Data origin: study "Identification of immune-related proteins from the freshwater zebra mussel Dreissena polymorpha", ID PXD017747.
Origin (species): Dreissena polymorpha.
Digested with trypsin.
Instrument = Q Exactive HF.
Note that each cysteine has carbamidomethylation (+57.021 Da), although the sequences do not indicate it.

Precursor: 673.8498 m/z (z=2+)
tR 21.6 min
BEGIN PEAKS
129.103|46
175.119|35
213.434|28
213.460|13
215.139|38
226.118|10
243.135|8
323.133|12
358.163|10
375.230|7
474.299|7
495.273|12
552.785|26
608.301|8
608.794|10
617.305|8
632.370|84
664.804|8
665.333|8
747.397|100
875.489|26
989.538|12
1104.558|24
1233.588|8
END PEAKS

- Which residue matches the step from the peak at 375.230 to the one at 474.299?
  The separation is 99.069, consistent with valine (V) at residue mass 99.068.

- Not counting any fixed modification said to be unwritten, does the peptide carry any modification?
  No, there is none to report.

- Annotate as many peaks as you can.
  y1+ = 175.119, a2+ = 215.139, b2+ = 243.135, b3+ = 358.163, y3+ = 375.230, y4+ = 474.299, y9++ = 495.273, y10++ = 552.785, y11-H2O++ = 608.301, y11-NH3++ = 608.794, y11++ = 617.305, y6+ = 632.370, parent-NH3++ = 665.333, y7+ = 747.397, y8+ = 875.489, y9+ = 989.538, y10+ = 1104.558, y11+ = 1233.588

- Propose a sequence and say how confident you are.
  IEDNKDGTVTVR (prob. 0.99)

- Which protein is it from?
  Uncharacterized protein (DPMN_118122, A0A9D4JN80), residues 3015 to 3026.

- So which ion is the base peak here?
  It is y7+ at m/z 747.397: the last 7 residues (DGTVTVR), charge 1+.

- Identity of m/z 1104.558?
  m/z 1104.558 is y10+: the last 10 residues (DNKDGTVTVR), charge 1+.

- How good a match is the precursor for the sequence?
  The calculated m/z equals 673.8492; accordingly, the error equals +1.0 ppm.